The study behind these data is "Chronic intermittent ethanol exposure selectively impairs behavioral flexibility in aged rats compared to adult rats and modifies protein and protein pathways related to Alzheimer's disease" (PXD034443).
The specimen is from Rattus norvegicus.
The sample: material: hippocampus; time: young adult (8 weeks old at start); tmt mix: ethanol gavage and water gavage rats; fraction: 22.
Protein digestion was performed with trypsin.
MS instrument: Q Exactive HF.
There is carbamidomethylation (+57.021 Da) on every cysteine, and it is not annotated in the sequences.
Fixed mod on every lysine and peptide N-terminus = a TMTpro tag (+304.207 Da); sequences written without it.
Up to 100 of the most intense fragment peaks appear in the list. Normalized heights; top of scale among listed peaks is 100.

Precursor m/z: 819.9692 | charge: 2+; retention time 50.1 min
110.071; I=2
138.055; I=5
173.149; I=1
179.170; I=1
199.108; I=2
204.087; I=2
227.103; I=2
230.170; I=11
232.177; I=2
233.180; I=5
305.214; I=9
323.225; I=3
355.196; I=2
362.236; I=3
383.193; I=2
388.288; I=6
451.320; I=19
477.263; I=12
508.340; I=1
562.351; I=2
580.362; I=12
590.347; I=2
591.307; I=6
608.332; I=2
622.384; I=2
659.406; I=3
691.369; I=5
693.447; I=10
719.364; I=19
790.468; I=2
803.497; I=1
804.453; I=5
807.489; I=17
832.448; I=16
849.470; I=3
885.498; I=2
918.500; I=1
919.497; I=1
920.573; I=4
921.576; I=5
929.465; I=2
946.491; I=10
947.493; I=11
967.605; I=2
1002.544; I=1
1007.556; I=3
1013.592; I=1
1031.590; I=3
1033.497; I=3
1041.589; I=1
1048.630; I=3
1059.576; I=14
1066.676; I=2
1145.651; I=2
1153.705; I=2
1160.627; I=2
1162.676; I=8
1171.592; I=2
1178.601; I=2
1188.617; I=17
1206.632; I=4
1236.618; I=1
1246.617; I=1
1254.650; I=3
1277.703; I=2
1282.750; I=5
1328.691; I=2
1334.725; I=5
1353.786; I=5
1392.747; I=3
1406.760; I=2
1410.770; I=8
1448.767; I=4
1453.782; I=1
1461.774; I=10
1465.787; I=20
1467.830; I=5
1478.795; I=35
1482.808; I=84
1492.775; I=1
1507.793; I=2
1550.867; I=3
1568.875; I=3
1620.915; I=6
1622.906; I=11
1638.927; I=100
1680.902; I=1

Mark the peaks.
451.320 y1 | 580.362 y2 | 693.447 y3 | 807.489 y4 | 920.573 y5 | 1048.630 y6 | 1162.676 y7 | 1277.703 y8 | 362.236 b1 | 477.263 b2 | 591.307 b3 | 719.364 b4 | 832.448 b5 | 946.491 b6 | 1059.576 b7 | 1188.617 b8 | 562.351 y2-H2O | 790.468 y4-NH3 | 1145.651 y7-NH3 | 929.465 b6-NH3 | 1171.592 b8-NH3 | 691.369 a4 | 804.453 a5 | 918.500 a6 | 1160.627 a8 | 1638.927 prec | 305.214 whole tag | 921.576 y5 isotope | 947.493 b6 isotope

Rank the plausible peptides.
GDNQLNLEK
Reliability: 0.99

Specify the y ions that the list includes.
y1, y2, y3, y4, y5, y6, y7 and y8.

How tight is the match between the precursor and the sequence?
We calculate m/z 819.9690, so the error is +0.3 ppm.

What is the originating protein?
Isoleucine--tRNA ligase, cytoplasmic (Iars1, F1LS86), residues 1105 to 1113.

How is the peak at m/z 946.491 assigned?
Identity of m/z 946.491: b6 - the first 6 residues (GDNQLN), charge 1+.